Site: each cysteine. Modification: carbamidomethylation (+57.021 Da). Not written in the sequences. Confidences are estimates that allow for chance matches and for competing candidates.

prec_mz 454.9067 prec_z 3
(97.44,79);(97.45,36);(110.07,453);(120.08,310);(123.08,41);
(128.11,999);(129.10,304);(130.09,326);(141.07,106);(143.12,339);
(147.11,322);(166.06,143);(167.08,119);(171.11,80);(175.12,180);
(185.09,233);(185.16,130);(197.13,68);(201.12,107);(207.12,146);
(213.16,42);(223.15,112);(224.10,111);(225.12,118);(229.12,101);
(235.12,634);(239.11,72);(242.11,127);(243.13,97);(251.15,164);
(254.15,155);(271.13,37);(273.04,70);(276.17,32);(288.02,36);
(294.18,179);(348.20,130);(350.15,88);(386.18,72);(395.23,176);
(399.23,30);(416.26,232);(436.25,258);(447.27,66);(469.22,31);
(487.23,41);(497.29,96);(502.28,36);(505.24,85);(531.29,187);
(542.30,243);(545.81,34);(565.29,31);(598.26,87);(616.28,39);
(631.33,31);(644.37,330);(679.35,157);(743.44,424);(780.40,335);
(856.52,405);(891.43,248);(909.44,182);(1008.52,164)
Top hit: TT[Dehydrated]GIVETHFTFK (70%); else T[Dehydrated]TGIVETHFTFK (20%)
Too few site-determining ions to place the modification firmly.
Explained peaks (best match):
(97.44,79) ?;(97.45,36) ?;(110.07,453) imm(H);(120.08,310) imm(F);(123.08,41) ?;
(128.11,999) ?;(129.10,304) y1-H2O;(130.09,326) y1-NH3;(141.07,106) ?;(143.12,339) ?;
(147.11,322) y1;(166.06,143) ?;(167.08,119) b2-H2O;(171.11,80) ?;(175.12,180) ?;
(185.09,233) b2;(185.16,130) ?;(197.13,68) ?;(201.12,107) ?;(207.12,146) ?;
(213.16,42) ?;(223.15,112) ?;(224.10,111) b3-H2O;(225.12,118) ?;(229.12,101) ?;
(235.12,634) ?;(239.11,72) ?;(242.11,127) b3;(243.13,97) ?;(251.15,164) ?;
(254.15,155) int(T[Dehydrated]GI);(271.13,37) ?;(273.04,70) ?;(276.17,32) y2-H2O;(288.02,36) ?;
(294.18,179) y2;(348.20,130) ?;(350.15,88) ?;(386.18,72) int(THF);(395.23,176) y3;
(399.23,30) ?;(416.26,232) ?;(436.25,258) b5-H2O;(447.27,66) ?;(469.22,31) ?;
(487.23,41) int(THFT);(497.29,96) ?;(502.28,36) ?;(505.24,85) ?;(531.29,187) ?;
(542.30,243) y4;(545.81,34) ?;(565.29,31) b6-H2O;(598.26,87) ?;(616.28,39) ?;
(631.33,31) y11 2+;(644.37,330) ?;(679.35,157) y5;(743.44,424) ?;(780.40,335) y6;
(856.52,405) ?;(891.43,248) y7-H2O;(909.44,182) y7;(1008.52,164) y8

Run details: The specimen is from Mus musculus. The sample: material: whole brain lysate immunoprecipitate; treatment: anti-Gαo IP, GTPγS; dose: 100 µM nucleotide; extract: gel plug in-gel tryptic digest. The sample was digested using trypsin. The measurements used Q Exactive Plus as the mass spectrometer and HCD for fragmentation.